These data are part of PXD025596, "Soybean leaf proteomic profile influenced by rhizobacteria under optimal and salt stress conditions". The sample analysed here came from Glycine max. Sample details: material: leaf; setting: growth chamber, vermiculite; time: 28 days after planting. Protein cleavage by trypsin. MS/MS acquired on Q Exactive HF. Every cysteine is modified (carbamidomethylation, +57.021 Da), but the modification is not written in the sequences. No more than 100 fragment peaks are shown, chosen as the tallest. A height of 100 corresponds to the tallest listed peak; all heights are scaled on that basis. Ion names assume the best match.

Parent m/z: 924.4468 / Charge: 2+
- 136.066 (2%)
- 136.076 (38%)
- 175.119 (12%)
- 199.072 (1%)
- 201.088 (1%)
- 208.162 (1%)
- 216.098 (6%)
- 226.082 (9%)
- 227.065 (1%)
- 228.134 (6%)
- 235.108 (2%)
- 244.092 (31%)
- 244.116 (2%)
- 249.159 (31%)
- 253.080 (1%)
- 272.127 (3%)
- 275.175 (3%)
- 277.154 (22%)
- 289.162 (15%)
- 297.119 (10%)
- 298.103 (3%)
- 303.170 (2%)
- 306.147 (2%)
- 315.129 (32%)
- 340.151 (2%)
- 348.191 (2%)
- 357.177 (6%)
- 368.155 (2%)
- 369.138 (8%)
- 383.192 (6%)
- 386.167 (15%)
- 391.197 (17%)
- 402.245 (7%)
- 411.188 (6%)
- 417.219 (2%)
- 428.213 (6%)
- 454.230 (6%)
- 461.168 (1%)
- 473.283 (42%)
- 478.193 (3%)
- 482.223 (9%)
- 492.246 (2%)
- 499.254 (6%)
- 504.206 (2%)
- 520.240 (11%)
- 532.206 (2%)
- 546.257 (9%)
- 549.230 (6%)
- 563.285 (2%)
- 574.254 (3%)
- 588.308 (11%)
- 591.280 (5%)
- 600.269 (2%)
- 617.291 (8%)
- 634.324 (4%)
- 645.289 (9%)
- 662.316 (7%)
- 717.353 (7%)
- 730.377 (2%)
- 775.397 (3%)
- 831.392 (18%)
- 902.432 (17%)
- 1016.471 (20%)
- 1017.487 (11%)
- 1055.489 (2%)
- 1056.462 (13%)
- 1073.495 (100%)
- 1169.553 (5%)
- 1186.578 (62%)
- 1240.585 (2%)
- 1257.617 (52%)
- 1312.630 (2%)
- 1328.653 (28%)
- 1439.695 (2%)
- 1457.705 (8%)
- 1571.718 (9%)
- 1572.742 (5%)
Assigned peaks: Imm-Y = 136.076, y1 = 175.119, internal EA = 201.088, internal NE-CO = 216.098, internal NE-H2O = 226.082, internal LN = 228.134, internal NE = 244.092, a2 = 249.159, b2 = 277.154, y2 = 289.162, internal NEA-H2O = 297.119, internal NEA = 315.129, internal LNE = 357.177, internal NEAA = 386.167, b3 = 391.197, y3 = 402.245, internal LNEA = 428.213, y4 = 473.283, a4 = 492.246, b4 = 520.240, a5 = 563.285, b5-NH3 = 574.254, y5 = 588.308, b5 = 591.280, b6-NH3 = 645.289, b6 = 662.316, y6 = 717.353, b7 = 775.397, y7 = 831.392, y8 = 902.432, y9 = 1016.471, b10 = 1017.487, y10-H2O = 1055.489, y10-NH3 = 1056.462, y10 = 1073.495, y11-NH3 = 1169.553, y11 = 1186.578, y12-NH3 = 1240.585, y12 = 1257.617, y13 = 1328.653, y14-H2O = 1439.695, y14 = 1457.705
Assignment: YLNEAALGNANEDAINR
Confidence: 99%
Modified residues: none; Chemical formula: C77H122N24O29; Precursor error: -1.0 ppm; Backbone bonds with an ion: 15 of 16; From protein: Ribulose bisphosphate carboxylase/oxygenase activase, chloroplastic (RCA11, D4N5G3); Position in protein: 421-437; Precursor neutral mass: 1846.879 Da; Order taken from the database: Y1-L2